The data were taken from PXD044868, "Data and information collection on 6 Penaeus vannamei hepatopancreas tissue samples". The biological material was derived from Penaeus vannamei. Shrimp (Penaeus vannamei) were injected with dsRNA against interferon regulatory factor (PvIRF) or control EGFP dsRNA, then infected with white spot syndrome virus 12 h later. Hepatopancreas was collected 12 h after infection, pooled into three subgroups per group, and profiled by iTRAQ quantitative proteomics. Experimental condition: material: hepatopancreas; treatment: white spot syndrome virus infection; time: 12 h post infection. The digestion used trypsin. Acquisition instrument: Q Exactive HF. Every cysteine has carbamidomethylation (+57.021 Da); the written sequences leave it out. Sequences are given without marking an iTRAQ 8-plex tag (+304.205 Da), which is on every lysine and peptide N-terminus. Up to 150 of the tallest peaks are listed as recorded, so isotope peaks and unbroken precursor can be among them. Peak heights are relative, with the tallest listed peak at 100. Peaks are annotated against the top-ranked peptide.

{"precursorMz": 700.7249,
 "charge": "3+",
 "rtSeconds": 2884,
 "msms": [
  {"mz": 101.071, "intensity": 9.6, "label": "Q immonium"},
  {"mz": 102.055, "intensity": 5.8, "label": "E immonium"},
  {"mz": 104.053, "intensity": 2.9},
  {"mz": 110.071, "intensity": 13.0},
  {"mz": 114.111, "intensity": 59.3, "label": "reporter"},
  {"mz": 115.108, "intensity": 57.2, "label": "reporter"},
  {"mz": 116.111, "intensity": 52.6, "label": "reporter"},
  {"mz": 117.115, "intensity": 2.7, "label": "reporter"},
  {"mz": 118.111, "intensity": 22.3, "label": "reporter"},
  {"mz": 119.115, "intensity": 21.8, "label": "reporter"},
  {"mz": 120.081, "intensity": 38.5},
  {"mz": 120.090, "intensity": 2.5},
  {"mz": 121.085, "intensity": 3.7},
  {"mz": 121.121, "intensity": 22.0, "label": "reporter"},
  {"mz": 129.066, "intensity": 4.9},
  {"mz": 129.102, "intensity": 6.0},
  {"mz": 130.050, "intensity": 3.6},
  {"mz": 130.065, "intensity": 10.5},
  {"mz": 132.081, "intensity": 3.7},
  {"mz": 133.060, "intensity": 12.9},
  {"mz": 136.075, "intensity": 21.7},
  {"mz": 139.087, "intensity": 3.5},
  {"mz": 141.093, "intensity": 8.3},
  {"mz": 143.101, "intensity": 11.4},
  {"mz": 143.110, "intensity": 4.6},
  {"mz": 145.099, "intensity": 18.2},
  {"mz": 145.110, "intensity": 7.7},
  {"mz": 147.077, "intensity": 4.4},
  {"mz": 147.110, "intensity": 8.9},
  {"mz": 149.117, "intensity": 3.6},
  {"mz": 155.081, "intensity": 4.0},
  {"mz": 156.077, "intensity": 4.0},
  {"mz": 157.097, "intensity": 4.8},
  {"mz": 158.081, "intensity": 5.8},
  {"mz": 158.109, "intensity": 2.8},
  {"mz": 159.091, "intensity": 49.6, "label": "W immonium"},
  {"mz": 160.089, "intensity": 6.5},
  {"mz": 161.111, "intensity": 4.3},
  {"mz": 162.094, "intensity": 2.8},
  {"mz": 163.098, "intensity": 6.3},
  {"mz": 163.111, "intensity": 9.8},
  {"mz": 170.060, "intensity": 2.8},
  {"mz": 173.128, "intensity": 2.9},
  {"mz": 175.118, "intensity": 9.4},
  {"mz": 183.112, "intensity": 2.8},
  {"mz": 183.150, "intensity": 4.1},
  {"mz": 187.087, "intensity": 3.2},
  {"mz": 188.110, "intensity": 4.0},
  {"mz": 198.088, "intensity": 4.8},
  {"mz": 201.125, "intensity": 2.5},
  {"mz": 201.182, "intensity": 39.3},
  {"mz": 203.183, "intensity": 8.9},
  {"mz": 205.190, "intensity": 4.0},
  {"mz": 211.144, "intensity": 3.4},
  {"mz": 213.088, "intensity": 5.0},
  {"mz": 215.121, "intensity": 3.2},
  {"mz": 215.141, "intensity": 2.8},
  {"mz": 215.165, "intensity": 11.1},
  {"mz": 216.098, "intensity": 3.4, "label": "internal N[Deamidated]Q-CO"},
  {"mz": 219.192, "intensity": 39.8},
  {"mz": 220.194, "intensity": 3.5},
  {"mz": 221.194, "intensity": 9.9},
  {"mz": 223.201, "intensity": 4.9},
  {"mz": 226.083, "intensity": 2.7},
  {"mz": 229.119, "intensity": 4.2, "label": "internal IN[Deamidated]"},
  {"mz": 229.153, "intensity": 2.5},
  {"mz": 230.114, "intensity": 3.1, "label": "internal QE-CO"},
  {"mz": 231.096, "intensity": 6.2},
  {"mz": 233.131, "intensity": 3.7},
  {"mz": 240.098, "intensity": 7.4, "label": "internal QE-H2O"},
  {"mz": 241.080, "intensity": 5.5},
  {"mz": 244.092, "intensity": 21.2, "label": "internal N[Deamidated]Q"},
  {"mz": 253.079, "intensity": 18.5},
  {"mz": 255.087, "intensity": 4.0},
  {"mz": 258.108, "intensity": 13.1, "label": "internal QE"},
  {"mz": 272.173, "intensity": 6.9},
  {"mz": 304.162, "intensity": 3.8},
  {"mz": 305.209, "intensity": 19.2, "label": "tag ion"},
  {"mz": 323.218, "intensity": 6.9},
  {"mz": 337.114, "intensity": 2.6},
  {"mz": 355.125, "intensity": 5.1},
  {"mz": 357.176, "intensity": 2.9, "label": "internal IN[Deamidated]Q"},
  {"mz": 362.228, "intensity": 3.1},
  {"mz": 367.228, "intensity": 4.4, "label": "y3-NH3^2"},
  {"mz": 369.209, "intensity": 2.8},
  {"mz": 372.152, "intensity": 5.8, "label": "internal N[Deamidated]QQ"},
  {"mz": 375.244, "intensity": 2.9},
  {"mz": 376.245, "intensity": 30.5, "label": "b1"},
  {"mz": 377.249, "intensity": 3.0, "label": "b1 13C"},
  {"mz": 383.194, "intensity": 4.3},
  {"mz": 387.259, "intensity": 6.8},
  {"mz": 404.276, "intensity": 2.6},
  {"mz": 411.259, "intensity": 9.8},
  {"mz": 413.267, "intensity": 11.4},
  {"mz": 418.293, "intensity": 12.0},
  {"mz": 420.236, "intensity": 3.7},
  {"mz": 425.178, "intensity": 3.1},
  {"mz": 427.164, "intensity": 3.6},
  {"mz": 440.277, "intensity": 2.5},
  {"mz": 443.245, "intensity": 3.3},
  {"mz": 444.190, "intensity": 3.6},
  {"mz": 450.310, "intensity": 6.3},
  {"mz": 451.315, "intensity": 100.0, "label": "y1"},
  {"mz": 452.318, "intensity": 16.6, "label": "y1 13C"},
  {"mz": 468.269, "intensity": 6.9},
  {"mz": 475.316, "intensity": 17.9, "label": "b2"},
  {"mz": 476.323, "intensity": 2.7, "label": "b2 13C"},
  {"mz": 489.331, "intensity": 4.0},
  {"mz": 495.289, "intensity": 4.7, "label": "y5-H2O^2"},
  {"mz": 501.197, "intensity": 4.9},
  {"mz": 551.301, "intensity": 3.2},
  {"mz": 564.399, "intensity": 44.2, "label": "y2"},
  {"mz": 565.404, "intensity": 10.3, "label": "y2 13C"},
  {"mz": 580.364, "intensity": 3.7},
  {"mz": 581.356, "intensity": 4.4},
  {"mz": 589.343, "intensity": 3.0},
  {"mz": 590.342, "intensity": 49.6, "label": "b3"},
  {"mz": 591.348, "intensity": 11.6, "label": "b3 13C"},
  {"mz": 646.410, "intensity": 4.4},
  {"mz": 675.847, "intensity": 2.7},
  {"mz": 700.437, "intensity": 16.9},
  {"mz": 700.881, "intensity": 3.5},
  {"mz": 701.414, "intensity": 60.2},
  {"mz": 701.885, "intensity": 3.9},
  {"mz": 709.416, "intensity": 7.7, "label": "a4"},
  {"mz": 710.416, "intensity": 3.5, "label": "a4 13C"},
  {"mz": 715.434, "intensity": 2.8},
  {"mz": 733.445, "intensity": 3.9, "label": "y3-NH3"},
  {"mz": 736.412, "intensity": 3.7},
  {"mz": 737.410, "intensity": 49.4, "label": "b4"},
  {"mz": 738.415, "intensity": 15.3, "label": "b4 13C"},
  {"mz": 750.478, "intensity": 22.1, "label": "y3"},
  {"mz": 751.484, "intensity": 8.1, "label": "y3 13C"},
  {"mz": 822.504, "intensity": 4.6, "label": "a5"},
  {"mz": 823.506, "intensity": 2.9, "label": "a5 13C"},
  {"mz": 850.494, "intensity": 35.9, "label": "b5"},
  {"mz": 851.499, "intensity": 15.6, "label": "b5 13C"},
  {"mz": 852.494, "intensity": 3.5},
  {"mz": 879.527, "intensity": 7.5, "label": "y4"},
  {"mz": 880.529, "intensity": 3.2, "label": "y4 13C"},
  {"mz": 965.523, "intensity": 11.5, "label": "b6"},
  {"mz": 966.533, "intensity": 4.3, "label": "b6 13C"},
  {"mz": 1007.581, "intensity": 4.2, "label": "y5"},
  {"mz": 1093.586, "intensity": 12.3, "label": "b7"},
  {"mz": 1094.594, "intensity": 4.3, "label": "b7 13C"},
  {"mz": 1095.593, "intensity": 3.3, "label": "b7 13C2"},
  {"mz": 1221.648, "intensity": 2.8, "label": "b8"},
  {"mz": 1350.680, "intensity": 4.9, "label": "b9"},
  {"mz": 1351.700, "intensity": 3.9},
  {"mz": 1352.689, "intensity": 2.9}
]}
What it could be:
1. AVDFIN[Deamidated]QQEWIK (highly likely)
PTMs: deamidation on N6
Elemental formula: C83[13C]14H150N22[15N]2O27
Error: +0.8 ppm
Explained intensity: 56%
Cleavages seen: 11 of 11
Neutral mass: 2099.153 Da
Order taken from the database: none